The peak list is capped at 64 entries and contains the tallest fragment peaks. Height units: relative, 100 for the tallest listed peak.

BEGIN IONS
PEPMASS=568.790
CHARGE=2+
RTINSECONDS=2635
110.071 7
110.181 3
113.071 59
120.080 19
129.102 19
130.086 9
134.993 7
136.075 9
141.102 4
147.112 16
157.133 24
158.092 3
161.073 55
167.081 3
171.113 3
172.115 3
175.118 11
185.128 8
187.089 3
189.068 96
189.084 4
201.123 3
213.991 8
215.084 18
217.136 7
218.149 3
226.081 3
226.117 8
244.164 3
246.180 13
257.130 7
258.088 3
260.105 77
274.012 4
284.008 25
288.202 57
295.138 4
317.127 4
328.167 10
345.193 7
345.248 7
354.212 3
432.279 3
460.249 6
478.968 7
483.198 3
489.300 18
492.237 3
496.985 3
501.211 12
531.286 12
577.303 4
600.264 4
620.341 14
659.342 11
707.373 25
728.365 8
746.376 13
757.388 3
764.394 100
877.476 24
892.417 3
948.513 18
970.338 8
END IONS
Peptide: GMALGSMGSVVK (0.99)
PTMs: none
Theoretical neutral mass: 1135.5730 Da
Bond coverage: 10 of 11
Protein: Transcription factor SOX-2 (SOX2, P48431)
Position in protein: 234-245
Species: Homo sapiens
Residues whose order the peaks leave open: G1-M2
What each peak is:
147.112 → y1 +K
246.180 → y2 +V
345.248 → y3 +V
432.279 → y4 +S
489.300 → y5 +G
620.341 → y6 +M
707.373 → y7 +S
764.394 → y8 +G
877.476 → y9 +L
948.513 → y10 +A
189.068 → b2 +GM
260.105 → b3 +A
129.102 → y1-H2O
130.086 → y1-NH3
746.376 → y8-H2O
161.073 → a2
157.133 → int AL-CO
171.113 → int LG
185.128 → int AL

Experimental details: Sample: Homo sapiens. The fragments were produced by HCD.